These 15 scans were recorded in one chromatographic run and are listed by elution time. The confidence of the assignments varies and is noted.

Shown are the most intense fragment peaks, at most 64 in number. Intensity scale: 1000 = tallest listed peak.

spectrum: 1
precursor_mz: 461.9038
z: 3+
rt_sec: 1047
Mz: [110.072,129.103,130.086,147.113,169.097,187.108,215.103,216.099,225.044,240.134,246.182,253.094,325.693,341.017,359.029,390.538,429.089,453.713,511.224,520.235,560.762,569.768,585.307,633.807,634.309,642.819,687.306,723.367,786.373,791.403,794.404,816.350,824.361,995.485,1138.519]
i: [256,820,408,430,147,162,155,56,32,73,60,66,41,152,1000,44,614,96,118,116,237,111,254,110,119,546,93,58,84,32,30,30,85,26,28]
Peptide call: VDSVRNDHGGTVK, 0.90
Mods: none | Monoisotopic mass: 1382.6902 Da | Intensity explained: 59% | Bond coverage: 5 of 12 | From protein: Paired amphipathic helix protein Sin3a (Sin3a, Q60520) | Precursor neutral mass: 1382.690 Da | Order not shown by the fragments: S3-D7, H8-T11
Peak identities: 147.113 = y1+, 246.182 = y2+, 585.307 = y11++, 390.538 = y11+++, 642.819 = y12++, 215.103 = b2+, 786.373 = b7+, 1138.519 = b11+, 569.768 = b11++, 129.103 = y1-H2O+, 130.086 = y1-NH3+, 633.807 = y12-H2O++, 634.309 = y12-NH3++, 560.762 = b11-H2O++, 187.108 = a2+, 216.099 = int GGT, 253.094 = int DH, 110.072 = immonium H

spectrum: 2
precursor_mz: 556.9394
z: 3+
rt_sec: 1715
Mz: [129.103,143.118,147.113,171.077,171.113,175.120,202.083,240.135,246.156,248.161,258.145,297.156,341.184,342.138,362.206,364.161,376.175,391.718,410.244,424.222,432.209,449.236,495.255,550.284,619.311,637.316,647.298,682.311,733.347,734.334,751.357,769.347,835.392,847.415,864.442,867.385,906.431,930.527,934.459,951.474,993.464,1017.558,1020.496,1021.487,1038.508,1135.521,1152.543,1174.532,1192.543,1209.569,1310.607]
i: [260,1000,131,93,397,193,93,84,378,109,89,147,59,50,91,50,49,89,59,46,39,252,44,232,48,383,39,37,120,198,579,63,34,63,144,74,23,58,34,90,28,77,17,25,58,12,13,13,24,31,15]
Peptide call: GLSTTGNSSLNSTSNTK, 0.99
Mods: none | Monoisotopic mass: 1667.7962 Da | Intensity explained: 74% | Bond coverage: 14 of 16 | From protein: Zinc finger RNA-binding protein (Zfr, O88532) | Precursor neutral mass: 1667.796 Da | Order not shown by the fragments: G1-L2
Peak identities: 147.113 = y1+, 248.161 = y2+, 362.206 = y3+, 449.236 = y4+, 550.284 = y5+, 637.316 = y6+, 751.357 = y7+, 864.442 = y8+, 951.474 = y9+, 1038.508 = y10+, 1152.543 = y11+, 1209.569 = y12+, 171.113 = b2+, 258.145 = b3+, 129.103 = y1-H2O+, 432.209 = y4-NH3+, 619.311 = y6-H2O+, 733.347 = y7-H2O+, 734.334 = y7-NH3+, 847.415 = y8-NH3+, 1020.496 = y10-H2O+, 1021.487 = y10-NH3+, 1135.521 = y11-NH3+, 1192.543 = y12-NH3+, 647.298 = y13-NH3++, 240.135 = b3-H2O+, 341.184 = b4-H2O+, 143.118 = a2+, 202.083 = int NS

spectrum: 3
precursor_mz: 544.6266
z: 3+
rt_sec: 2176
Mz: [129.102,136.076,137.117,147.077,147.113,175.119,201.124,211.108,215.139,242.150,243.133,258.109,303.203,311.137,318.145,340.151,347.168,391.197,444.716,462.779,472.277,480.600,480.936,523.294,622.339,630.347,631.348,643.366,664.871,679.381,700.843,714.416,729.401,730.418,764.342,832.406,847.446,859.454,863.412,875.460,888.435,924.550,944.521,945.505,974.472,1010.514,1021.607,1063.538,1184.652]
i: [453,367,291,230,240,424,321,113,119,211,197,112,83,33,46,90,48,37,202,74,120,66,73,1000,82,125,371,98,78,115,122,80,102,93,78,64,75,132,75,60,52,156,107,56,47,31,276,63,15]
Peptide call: SSTATYPPIKEGGPVK, 0.90
Mods: none | Monoisotopic mass: 1630.8566 Da | Intensity explained: 29% | Bond coverage: 7 of 15 | From protein: RecQ-like DNA helicase BLM (Blm, O88700) | Precursor neutral mass: 1630.858 Da | Order not shown by the fragments: T3-A4, P8-I9, K10-V15
Peak identities: 147.113 = y1+, 714.416 = y7+, 924.550 = y9+, 462.779 = y9++, 1021.607 = y10+, 1184.652 = y11+, 643.366 = y12++, 729.401 = y14++, 129.102 = y1-H2O+, 258.109 = b3-H2O+, 147.077 = a2+, 136.076 = immonium Y

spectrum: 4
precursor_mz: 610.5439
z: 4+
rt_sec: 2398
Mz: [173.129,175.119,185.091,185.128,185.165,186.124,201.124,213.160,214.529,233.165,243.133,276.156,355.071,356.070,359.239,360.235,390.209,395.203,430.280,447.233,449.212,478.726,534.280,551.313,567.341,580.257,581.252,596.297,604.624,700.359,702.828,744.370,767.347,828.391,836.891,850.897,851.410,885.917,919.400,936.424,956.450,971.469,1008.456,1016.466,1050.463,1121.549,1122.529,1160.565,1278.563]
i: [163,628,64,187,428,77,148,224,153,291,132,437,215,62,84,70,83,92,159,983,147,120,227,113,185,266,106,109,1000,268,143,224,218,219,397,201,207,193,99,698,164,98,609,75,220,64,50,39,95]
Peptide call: LFKEHDGELTGDEENSAHALAR, 0.60
Precursor neutral mass: 2438.146 Da
Peak identities: 175.119 = y1+, 359.239 = y3+, 430.280 = y4+, 567.341 = y5+, 956.450 = b8+, 478.726 = b8++, 186.124 = b3-H2O++, 233.165 = a2+

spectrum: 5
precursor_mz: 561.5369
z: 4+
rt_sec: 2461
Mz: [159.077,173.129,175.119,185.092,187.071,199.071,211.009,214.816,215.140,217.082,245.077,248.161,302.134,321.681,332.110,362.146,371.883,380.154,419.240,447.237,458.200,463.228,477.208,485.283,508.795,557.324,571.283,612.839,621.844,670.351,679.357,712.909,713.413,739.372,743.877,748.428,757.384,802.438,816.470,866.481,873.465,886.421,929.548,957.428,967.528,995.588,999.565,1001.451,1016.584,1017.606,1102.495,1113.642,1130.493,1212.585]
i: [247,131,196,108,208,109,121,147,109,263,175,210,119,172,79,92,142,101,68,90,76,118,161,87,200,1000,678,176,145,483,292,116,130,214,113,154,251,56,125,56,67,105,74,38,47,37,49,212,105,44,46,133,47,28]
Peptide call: LERGDVSEDEPSLGRLNQTK, 0.99
Mods: none | Monoisotopic mass: 2242.1190 Da | Intensity explained: 68% | Bond coverage: 10 of 19 | From protein: mRNA cap guanine-N(7) methyltransferase (Rnmt, Q9D0L8) | Precursor neutral mass: 2242.118 Da | Order not shown by the fragments: L1-D5, G14-Q18, T19-K20
Peak identities: 248.161 = y2+, 816.470 = y7+, 929.548 = y8+, 1016.584 = y9+, 508.795 = y9++, 1113.642 = y10+, 557.324 = y10++, 371.883 = y10+++, 621.844 = y11++, 679.357 = y12++, 743.877 = y13++, 571.283 = b5+, 670.351 = b6+, 757.384 = b7+, 886.421 = b8+, 1001.451 = b9+, 1130.493 = b10+, 999.565 = y9-NH3+, 612.839 = y11-H2O++, 739.372 = b7-H2O+, 215.140 = a2+, 1102.495 = a10+, 185.092 = int PS, 199.071 = int SE-H2O, 217.082 = int SE, 245.077 = int ED, 302.134 = int DVS, 332.110 = int SED, 458.200 = int ERGD

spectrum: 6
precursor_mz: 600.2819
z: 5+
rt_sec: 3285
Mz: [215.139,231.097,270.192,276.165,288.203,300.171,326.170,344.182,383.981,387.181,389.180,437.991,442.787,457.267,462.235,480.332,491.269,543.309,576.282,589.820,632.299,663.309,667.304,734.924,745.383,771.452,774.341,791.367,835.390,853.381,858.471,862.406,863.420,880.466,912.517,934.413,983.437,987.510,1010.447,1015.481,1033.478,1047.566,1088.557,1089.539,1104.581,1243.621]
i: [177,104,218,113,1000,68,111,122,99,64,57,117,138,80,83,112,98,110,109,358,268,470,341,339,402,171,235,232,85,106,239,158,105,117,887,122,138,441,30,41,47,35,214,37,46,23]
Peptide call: NSQDDYDEERKTNLSAVVAAQSNWEK, 0.60
Precursor neutral mass: 2996.373 Da
Peak identities: 462.235 = y3+, 576.282 = y4+, 663.309 = y5+, 791.367 = y6+, 862.406 = y7+, 983.437 = b17++, 774.341 = y6-NH3+, 387.181 = y6-H2O++, 1015.481 = y9-NH3+

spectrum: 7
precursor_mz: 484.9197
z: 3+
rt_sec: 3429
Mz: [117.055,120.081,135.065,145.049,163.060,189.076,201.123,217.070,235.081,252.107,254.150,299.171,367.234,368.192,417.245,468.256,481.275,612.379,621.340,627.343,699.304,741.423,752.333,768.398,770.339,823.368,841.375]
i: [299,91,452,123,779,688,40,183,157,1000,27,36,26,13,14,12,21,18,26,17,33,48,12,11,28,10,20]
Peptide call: ANLLSLAASQHSGPS, 0.90
Mods: none | Monoisotopic mass: 1451.7369 Da | Intensity explained: 4% | Bond coverage: 4 of 14 | From protein: Kinesin-like protein KIF22 (Kif22, Q3V300) | Precursor neutral mass: 1451.737 Da | Order not shown by the fragments: A1-L3, L4-L6, S9-S15
Peak identities: 699.304 = y7+, 770.339 = y8+, 841.375 = y9+, 299.171 = b3+, 612.379 = b6+, 752.333 = y8-H2O+, 823.368 = y9-H2O+, 481.275 = b5-H2O+

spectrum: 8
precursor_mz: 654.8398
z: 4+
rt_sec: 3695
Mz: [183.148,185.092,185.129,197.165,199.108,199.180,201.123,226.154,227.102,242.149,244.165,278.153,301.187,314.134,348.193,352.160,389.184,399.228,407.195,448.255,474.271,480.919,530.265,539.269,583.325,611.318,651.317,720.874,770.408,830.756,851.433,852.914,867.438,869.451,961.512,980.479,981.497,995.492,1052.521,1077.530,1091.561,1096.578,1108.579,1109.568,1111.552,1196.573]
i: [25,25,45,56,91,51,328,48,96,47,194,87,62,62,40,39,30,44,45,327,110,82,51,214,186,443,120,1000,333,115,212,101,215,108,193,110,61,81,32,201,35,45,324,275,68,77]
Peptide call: RLELRKEVEGDDVPESIMLEMK, 0.90
Mods: none | Monoisotopic mass: 2615.3299 Da | Intensity explained: 52% | Bond coverage: 8 of 21 | From protein: Heterogeneous nuclear ribonucleoprotein U-like protein 2 (Hnrnpul2, Q00PI9) | Precursor neutral mass: 2615.330 Da | Order not shown by the fragments: R1-E3, L4-D12, S16-I17, M18-L19, M21-K22
Peak identities: 278.153 = y2+, 407.195 = y3+, 651.317 = y5+, 851.433 = y7+, 980.479 = y8+, 1077.530 = y9+, 539.269 = y9++, 1109.568 = y19++, 720.874 = b12++, 480.919 = b12+++, 770.408 = b13++, 389.184 = y3-H2O+, 530.265 = y9-H2O++, 1096.578 = b19-H2O++, 199.108 = int PE-CO, 201.123 = int SI, 227.102 = int PE, 314.134 = int PES

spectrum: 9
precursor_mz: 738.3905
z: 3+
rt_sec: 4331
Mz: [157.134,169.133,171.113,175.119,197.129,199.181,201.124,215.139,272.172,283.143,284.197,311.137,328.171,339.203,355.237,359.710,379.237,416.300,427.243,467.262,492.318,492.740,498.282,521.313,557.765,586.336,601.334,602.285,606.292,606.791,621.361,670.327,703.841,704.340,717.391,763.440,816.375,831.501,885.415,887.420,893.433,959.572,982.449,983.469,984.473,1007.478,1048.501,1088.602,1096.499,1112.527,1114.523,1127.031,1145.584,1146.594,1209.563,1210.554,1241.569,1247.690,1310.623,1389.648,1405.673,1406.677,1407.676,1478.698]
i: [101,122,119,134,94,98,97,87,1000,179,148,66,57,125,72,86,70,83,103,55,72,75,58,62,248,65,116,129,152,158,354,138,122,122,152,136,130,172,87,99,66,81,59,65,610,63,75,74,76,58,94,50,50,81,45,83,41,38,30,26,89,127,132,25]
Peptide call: AAPPALLEPLQQPADVSQDPR, 0.90
Mods: none | Monoisotopic mass: 2212.1488 Da | Intensity explained: 40% | Bond coverage: 9 of 20 | From protein: Mediator of RNA polymerase II transcription subunit 25 (Med25, Q8VCB2) | Precursor neutral mass: 2212.150 Da | Order not shown by the fragments: A1-L6, L7-E8, P9-Q11, D15-V16, S17-D19
Peak identities: 175.119 = y1+, 272.172 = y2+, 602.285 = y5+, 816.375 = y7+, 887.420 = y8+, 984.473 = y9+, 492.740 = y9++, 1112.527 = y10+, 521.313 = b6+, 763.440 = b8+, 339.203 = int PLQ, 467.262 = int PLQQ, 492.318 = int PPALL, 621.361 = int PPALLE

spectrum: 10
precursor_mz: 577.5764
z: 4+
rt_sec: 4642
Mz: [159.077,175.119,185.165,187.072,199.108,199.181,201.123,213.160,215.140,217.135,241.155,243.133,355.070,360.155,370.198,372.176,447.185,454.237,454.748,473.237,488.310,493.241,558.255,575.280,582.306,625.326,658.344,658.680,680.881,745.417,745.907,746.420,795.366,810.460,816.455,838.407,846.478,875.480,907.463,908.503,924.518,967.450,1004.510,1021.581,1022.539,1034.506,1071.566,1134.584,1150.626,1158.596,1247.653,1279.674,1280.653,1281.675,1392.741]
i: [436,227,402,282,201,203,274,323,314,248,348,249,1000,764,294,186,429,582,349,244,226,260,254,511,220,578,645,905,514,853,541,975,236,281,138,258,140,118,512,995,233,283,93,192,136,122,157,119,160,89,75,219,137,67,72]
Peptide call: KSPFDIKVIEEIYEKEIVK, 0.99
Mods: none | Monoisotopic mass: 2306.2774 Da | Intensity explained: 35% | Bond coverage: 10 of 18 | From protein: RNA helicase aquarius (Aqr, Q8CFQ3) | Precursor neutral mass: 2306.276 Da | Order not shown by the fragments: K1-F4, Y13-K15, E16-K19
Peak identities: 488.310 = y4+, 908.503 = y7+, 454.748 = y7++, 1021.581 = y8+, 1150.626 = y9+, 1279.674 = y10+, 1392.741 = y11+, 746.420 = y12++, 810.460 = y13++, 924.518 = y15++, 575.280 = b5+, 816.455 = b7+, 199.108 = b2-NH3+, 558.255 = b5-NH3+, 1022.539 = b17-H2O++, 360.155 = int PFD, 372.176 = int IEE, 447.185 = int SPFD, 473.237 = int PFDI

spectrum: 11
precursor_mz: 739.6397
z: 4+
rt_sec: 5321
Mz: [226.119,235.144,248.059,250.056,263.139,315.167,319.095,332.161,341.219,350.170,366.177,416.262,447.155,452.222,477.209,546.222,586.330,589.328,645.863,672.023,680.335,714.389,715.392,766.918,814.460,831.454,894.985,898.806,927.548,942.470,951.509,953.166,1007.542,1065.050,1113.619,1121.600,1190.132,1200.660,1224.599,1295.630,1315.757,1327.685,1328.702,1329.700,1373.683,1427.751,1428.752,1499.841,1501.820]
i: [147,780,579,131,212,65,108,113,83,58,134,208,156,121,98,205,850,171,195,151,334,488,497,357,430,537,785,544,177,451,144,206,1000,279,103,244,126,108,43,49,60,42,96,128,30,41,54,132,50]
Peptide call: VYSVQHLDPQGAQELLEFTIRDLQR, 0.99
Mods: none | Monoisotopic mass: 2954.5250 Da | Intensity explained: 47% | Bond coverage: 14 of 24 | From protein: Integrator complex subunit 4 (Ints4, Q8CIM8) | Precursor neutral mass: 2954.530 Da | Order not shown by the fragments: V4-Q5, P9-Q10, E14-L15, E17-D22, L23-R25
Peak identities: 416.262 = y3+, 589.328 = y9++, 645.863 = y10++, 766.918 = y12++, 894.985 = y15++, 1007.542 = y17++, 672.023 = y17+++, 1065.050 = y18++, 1121.600 = y19++, 1190.132 = y20++, 1428.752 = y24++, 263.139 = b2+, 350.170 = b3+, 942.470 = b8+, 1224.599 = b11+, 1295.630 = b12+, 332.161 = b3-H2O+, 235.144 = a2+, 226.119 = int PQ, 315.167 = int SVQ, 366.177 = int HLD, 452.222 = int SVQH

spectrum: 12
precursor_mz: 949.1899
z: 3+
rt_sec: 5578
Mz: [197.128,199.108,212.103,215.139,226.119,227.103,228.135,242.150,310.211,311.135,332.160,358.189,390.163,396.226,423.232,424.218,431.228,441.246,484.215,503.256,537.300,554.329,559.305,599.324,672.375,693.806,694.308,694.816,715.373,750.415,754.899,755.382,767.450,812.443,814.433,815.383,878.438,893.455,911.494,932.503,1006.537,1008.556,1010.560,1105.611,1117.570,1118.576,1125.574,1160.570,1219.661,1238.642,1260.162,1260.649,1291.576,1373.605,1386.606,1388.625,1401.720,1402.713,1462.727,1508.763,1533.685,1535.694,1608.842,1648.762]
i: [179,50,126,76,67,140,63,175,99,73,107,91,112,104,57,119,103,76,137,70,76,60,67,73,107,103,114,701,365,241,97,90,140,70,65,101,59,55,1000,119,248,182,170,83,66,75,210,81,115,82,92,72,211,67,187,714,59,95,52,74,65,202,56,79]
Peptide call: LTLPEYLPPHAVIYIDVPVPEVQSR, 0.90
Mods: none | Monoisotopic mass: 2844.5426 Da | Intensity explained: 33% | Bond coverage: 9 of 24 | From protein: NADH dehydrogenase [ubiquinone] 1 alpha subcomplex subunit 10, mitochondrial (Ndufa10, Q99LC3) | Precursor neutral mass: 2844.548 Da | Order not shown by the fragments: L1-T2, L3-E5, Y6-L7, P8-I13, Y14-I15, P20-R25
Peak identities: 715.373 = y6+, 358.189 = y6++, 814.433 = y7+, 911.494 = y8+, 1010.560 = y9+, 1125.574 = y10+, 1401.720 = y12+, 1008.556 = y18++, 215.139 = b2+, 554.329 = b5+, 197.128 = b2-H2O+, 310.211 = b3-H2O+, 812.443 = b7-H2O+, 1105.611 = b20-H2O++, 1219.661 = b22-H2O++, 390.163 = int PEY, 1402.713 = y12+ isotope

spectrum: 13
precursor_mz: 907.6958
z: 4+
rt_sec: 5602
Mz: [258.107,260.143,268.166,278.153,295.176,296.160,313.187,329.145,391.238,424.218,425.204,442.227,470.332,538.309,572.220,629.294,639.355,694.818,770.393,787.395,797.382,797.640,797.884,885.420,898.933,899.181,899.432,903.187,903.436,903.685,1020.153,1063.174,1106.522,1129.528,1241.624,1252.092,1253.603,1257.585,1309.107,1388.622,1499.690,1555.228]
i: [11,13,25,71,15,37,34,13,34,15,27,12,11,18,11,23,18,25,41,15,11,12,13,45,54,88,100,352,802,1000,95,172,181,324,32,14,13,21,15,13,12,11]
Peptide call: QLAEQTEALAREIERLQMEMKEDDMTFLMK, 0.90
Mods: none | Monoisotopic mass: 3626.7453 Da | Intensity explained: 80% | Bond coverage: 12 of 29 | From protein: E3 ubiquitin-protein ligase TRIM35 (Trim35, Q8C006) | Precursor neutral mass: 3626.754 Da | Order not shown by the fragments: Q1-L2, T6-E19, K21-D23, M29-K30
Peak identities: 278.153 = y2+, 391.238 = y3+, 538.309 = y4+, 639.355 = y5+, 770.393 = y6+, 885.420 = y7+, 1257.585 = y10+, 629.294 = y10++, 1388.622 = y11+, 694.818 = y11++, 1020.153 = y25+++, 1129.528 = y28+++, 313.187 = b3+, 442.227 = b4+, 260.143 = y2-H2O+, 295.176 = b3-H2O+, 296.160 = b3-NH3+, 424.218 = b4-H2O+, 425.204 = b4-NH3+, 1241.624 = b21-NH3++, 903.187 = parent-H2O++++, 903.436 = parent-NH3++++, 258.107 = int EQ, 329.145 = int AEQ, 903.685 = parent-NH3++++ isotope

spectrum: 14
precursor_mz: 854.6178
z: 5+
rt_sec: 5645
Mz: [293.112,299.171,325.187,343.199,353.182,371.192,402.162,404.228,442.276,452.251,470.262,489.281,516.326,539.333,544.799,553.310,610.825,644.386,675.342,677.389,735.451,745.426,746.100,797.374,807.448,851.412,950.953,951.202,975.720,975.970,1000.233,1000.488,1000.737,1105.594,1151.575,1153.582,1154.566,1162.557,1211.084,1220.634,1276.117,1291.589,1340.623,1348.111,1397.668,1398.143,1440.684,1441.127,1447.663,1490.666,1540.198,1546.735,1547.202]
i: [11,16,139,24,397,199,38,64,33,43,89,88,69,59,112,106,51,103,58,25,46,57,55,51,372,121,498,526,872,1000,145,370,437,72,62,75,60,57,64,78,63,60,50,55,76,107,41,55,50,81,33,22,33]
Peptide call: [Acetyl]-AGTVVLDDVELREAQRDYLDFLDDEEDQGIYQNKVR, 0.90
Mods: acetylation on the N-terminus | Monoisotopic mass: 4268.0509 Da | Intensity explained: 39% | Bond coverage: 10 of 35 | From protein: DNA replication licensing factor MCM3 (Mcm3, P25206) | Precursor neutral mass: 4268.053 Da | Order not shown by the fragments: A1-V4, L6-D23, D24-E25, G29-I30, N33-R36
Peak identities: 516.326 = y4+, 644.386 = y5+, 807.448 = y6+, 404.228 = y6++, 489.281 = y8++, 553.310 = y9++, 1220.634 = y10+, 610.825 = y10++, 675.342 = y11++, 797.374 = y13++, 371.192 = b4+, 470.262 = b5+, 544.799 = y9-NH3++, 975.970 = y16-H2O++, 353.182 = b4-H2O+, 452.251 = b5-H2O+, 343.199 = a4+, 299.171 = int QGI

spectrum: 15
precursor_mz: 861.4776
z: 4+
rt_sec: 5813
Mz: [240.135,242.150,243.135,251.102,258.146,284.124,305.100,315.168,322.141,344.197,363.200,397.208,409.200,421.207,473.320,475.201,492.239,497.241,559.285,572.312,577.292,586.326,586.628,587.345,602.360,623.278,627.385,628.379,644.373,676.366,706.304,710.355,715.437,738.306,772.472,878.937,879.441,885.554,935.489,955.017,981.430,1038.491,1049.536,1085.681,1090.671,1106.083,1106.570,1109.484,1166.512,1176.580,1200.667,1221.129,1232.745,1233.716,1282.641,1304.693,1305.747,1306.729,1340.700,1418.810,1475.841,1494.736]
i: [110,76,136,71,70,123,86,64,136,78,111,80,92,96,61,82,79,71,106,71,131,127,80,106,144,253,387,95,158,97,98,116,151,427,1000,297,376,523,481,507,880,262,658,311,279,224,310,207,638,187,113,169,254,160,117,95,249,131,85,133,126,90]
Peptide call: VLSEKDVDPVRTTSNDIVEIFTVLGIEAVRK, 0.90
Mods: none | Monoisotopic mass: 3441.8719 Da | Intensity explained: 36% | Bond coverage: 10 of 30 | From protein: DNA-directed RNA polymerase II subunit RPB1 (Polr2a, P08775) | Precursor neutral mass: 3441.881 Da | Order not shown by the fragments: V1-D16, V18-E19, T22-V23, A28-K31
Peak identities: 473.320 = y4+, 602.360 = y5+, 715.437 = y6+, 772.472 = y7+, 885.554 = y8+, 1085.681 = y10+, 1232.745 = y11+, 878.937 = b16++, 935.489 = b17++, 1049.536 = b19++, 1106.083 = b20++, 1221.129 = b22-H2O++, 879.441 = b16++ isotope

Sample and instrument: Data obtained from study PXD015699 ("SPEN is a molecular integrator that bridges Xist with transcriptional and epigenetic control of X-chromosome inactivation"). Sample: Mus musculus. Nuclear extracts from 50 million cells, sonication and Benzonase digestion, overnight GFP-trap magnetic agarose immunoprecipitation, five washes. Sample conditions: material: nuclear extract; extract: GFP-trap immunoprecipitate. The peptides result from digestion with trypsin. The measurements used Q Exactive HF-X as the mass spectrometer and HCD for fragmentation.